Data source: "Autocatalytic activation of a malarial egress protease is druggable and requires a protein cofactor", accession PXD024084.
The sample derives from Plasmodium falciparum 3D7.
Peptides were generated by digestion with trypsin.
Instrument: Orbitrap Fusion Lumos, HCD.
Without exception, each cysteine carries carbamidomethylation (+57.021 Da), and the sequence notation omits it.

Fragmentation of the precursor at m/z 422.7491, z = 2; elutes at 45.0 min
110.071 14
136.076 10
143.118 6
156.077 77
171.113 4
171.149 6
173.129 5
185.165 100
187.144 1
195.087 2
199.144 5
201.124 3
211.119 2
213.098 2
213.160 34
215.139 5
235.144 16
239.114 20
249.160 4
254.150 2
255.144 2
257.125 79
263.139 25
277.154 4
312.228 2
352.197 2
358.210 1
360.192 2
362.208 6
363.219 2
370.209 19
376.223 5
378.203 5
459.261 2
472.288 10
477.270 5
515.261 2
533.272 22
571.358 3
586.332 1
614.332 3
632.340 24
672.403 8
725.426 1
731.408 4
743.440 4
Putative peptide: LVVYITH (99%)
Precursor error: -2.1 ppm | Share of listed intensity explained: 89% | Termini: one end was not made by the enzyme
What each peak is:
y1+	156.08
y2+	257.13
y3+	370.21
y4+	533.27
y5+	632.34
y6+	731.41
b2+	213.16
b3+	312.23
y2-H2O+	239.11
y3-H2O+	352.20
y4-H2O+	515.26
y5-H2O+	614.33
a2+	185.17
int(VV-CO)	171.15
int(IT-CO)	187.14
int(VV)	199.14
int(IT)	215.14
int(VY-CO)	235.14
int(YI-CO)	249.16
int(VY)	263.14
int(YI)	277.15
int(YIT-H2O)	360.19
int(VVY)	362.21
int(VYI)	376.22
int(YIT)	378.20
int(VYIT)	477.27
Imm-H	110.07
Imm-Y	136.08